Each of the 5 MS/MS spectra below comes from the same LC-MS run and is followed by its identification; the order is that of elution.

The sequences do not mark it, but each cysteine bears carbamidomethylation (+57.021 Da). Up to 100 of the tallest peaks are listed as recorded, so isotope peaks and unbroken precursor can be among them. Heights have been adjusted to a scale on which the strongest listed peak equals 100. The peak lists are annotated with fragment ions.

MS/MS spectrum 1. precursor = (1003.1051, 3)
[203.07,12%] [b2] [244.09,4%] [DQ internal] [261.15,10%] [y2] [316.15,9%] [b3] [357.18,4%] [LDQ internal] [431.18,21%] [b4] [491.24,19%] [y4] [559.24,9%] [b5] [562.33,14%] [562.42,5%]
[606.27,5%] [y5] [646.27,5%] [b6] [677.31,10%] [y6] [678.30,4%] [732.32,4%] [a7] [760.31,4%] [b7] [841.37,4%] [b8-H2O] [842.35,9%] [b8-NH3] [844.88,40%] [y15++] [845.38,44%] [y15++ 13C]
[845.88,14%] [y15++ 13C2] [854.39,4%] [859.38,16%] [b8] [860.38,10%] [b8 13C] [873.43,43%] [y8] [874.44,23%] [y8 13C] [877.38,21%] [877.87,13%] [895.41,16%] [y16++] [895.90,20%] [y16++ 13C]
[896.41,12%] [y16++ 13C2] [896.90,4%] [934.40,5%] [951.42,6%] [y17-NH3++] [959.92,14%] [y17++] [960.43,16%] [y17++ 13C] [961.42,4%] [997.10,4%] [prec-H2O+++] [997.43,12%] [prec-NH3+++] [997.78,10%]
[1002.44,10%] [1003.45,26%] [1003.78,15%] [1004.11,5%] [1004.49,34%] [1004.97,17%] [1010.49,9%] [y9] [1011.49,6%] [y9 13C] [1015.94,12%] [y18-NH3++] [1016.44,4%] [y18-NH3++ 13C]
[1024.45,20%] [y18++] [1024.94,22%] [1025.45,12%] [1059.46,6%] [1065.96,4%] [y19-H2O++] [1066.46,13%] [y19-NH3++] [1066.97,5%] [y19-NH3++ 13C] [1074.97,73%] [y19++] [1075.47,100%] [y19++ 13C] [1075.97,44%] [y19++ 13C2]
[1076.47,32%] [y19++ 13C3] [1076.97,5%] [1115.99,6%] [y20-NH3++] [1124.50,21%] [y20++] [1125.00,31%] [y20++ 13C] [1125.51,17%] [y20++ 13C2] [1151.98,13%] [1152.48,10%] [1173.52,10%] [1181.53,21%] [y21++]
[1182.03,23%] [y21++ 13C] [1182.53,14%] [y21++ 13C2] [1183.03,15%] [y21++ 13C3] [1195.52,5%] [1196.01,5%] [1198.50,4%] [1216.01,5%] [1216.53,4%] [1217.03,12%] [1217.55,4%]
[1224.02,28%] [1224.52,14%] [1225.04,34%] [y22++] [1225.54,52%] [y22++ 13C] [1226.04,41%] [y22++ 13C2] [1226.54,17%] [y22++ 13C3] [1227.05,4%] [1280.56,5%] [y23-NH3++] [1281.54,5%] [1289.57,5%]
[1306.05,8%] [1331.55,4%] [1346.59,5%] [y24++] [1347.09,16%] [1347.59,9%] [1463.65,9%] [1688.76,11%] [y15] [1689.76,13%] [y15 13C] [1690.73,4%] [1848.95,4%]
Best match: SDLDQSNVTEETPEGEEHHPVADTENK (99%)
From protein: SERPINE1 mRNA-binding protein 1 (SERBP1, Q8NC51)
Location: 247-273

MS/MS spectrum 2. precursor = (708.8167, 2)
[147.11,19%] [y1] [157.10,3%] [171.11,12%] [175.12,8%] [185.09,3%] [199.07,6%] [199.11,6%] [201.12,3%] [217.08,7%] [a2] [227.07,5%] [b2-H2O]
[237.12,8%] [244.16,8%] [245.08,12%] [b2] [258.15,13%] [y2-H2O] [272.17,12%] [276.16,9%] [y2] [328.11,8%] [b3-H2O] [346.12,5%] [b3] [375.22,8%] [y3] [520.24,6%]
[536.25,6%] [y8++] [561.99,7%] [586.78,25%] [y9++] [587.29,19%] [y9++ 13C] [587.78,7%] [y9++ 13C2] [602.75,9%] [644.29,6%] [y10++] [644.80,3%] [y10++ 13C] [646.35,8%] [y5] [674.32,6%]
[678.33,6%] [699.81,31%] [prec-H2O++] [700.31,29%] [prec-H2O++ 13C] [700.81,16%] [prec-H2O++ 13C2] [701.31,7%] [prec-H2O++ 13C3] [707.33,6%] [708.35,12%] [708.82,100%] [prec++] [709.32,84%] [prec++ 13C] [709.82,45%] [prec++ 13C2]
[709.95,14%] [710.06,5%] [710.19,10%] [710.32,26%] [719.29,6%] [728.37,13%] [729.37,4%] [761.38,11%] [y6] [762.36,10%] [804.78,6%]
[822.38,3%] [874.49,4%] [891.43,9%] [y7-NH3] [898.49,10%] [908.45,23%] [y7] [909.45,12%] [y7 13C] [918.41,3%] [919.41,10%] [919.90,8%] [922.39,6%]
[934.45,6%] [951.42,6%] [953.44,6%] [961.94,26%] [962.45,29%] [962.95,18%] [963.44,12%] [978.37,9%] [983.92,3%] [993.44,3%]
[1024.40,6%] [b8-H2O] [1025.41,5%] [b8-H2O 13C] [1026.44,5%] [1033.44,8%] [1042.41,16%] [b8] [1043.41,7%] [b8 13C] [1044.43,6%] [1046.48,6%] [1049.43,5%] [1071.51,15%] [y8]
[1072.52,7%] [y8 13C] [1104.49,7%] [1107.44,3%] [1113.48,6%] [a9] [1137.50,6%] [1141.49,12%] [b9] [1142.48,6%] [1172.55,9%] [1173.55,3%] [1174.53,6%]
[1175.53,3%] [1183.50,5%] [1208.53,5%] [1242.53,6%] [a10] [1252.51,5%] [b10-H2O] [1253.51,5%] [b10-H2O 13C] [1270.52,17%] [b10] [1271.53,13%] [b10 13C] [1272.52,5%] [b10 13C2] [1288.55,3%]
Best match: EDTYFDRDVEK (99%)
From protein: Hydroxymethylglutaryl-CoA synthase, cytoplasmic (HMGCS1, Q01581)
Location: 307-317

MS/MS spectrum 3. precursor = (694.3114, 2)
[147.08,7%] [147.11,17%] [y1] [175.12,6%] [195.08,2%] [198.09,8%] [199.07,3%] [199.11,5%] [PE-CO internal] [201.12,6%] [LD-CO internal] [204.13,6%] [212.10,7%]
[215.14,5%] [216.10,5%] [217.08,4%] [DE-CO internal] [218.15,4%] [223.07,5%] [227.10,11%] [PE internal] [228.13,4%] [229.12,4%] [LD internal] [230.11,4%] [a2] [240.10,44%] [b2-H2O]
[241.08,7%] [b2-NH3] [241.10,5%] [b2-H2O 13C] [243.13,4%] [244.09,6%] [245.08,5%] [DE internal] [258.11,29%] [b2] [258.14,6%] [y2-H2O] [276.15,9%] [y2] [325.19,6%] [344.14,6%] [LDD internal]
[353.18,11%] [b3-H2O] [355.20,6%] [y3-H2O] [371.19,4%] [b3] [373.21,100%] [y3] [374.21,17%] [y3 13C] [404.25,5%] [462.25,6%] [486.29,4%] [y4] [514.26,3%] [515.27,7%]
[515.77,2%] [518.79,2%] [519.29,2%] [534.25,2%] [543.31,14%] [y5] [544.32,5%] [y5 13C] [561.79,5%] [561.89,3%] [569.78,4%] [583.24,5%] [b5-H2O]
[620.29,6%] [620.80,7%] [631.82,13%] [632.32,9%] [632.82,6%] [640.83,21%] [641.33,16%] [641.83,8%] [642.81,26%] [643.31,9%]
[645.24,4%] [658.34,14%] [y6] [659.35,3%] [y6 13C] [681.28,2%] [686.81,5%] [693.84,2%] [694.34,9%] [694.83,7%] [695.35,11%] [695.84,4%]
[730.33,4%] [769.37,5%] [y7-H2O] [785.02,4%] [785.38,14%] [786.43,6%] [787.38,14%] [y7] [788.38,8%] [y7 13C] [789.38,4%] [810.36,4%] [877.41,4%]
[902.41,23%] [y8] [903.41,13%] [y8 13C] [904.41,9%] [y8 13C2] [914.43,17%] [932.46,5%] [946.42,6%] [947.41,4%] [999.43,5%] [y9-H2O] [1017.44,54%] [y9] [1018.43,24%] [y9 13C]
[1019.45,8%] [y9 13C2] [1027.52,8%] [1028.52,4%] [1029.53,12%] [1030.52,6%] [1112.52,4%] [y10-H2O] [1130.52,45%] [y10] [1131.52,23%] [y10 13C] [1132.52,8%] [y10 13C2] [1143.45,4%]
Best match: EQLDDEDGLPEK (90%)
From protein: Splicing factor, proline- and glutamine-rich (SFPQ, P23246)
Location: 451-462

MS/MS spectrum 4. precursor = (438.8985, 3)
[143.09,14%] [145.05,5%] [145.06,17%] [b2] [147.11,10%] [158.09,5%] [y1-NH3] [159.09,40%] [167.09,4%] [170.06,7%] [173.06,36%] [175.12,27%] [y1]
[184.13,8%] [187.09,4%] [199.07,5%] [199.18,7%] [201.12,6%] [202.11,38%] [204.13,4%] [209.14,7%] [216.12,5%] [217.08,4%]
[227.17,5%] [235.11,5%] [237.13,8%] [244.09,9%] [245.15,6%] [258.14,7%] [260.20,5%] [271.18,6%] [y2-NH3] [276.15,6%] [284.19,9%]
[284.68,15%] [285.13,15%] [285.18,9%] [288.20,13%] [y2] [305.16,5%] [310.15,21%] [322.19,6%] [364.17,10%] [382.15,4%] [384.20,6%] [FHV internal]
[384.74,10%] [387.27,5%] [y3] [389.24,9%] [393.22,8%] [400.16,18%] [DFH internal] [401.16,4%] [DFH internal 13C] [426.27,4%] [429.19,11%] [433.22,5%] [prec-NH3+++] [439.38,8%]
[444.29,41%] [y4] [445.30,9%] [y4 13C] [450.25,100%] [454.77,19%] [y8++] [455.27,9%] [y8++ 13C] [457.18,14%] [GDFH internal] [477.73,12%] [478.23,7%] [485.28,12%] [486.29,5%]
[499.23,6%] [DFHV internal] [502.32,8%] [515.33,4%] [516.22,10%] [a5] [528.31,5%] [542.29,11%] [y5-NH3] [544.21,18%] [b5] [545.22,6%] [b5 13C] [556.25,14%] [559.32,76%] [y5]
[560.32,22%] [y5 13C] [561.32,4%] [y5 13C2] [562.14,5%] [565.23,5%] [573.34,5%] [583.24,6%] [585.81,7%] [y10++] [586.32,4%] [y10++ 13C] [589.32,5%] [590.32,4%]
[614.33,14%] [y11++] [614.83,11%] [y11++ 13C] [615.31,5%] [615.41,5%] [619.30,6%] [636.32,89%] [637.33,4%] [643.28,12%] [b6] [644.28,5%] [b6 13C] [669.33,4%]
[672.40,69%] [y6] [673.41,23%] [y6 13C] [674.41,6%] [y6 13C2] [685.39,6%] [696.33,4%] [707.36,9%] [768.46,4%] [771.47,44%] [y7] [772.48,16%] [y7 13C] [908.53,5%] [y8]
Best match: SGDFHVIN[Deamidated]GVLR (99%)
From protein: Exportin-2 (CSE1L, P55060)
Location: 140-151

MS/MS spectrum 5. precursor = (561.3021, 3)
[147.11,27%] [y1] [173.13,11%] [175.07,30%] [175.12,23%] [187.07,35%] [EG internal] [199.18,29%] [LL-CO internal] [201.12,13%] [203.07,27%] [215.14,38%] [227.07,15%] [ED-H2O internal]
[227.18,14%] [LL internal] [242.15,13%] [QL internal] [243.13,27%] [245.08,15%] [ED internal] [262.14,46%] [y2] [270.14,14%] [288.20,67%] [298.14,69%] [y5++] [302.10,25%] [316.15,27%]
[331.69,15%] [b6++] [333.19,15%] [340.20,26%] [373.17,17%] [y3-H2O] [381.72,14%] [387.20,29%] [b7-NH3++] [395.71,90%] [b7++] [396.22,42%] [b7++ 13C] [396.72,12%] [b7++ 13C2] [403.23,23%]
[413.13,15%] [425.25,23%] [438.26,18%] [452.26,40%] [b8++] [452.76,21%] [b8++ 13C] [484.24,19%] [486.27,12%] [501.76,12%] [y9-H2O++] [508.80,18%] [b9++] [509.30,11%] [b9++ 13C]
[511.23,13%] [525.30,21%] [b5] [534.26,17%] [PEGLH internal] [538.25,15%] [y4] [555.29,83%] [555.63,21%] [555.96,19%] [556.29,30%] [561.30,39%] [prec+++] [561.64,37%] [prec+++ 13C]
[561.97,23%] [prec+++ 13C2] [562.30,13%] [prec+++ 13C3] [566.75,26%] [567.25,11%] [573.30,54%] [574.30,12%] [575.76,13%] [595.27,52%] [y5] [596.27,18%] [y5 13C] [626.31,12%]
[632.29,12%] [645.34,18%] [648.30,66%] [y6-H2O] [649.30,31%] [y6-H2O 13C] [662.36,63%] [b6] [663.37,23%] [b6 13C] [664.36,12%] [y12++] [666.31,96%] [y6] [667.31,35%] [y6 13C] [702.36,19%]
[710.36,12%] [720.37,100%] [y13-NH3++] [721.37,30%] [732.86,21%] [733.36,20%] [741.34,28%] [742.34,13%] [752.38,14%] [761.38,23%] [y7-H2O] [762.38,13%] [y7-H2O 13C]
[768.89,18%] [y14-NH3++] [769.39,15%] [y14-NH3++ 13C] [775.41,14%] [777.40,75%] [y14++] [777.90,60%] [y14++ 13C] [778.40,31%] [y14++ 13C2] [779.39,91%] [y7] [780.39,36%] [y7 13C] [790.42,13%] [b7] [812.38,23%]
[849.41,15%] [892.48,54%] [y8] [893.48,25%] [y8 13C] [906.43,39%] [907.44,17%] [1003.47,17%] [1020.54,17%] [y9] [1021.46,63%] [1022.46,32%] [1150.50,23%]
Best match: KPEGLHQLLAGFEDK (99%)
From protein: Inosine triphosphate pyrophosphatase (ITPA, Q9BY32)
Location: 96-110

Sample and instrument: The sample was taken from Homo sapiens. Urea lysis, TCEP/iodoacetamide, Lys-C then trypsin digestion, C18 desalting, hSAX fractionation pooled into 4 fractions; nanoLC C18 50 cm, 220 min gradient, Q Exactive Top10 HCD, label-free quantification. Sample details: strain: NB4; material: cells; medium: RPMI-1640; method: label-free nanoLC-MS/MS, Q Exactive, Top10 HCD. The fragments were produced by HCD.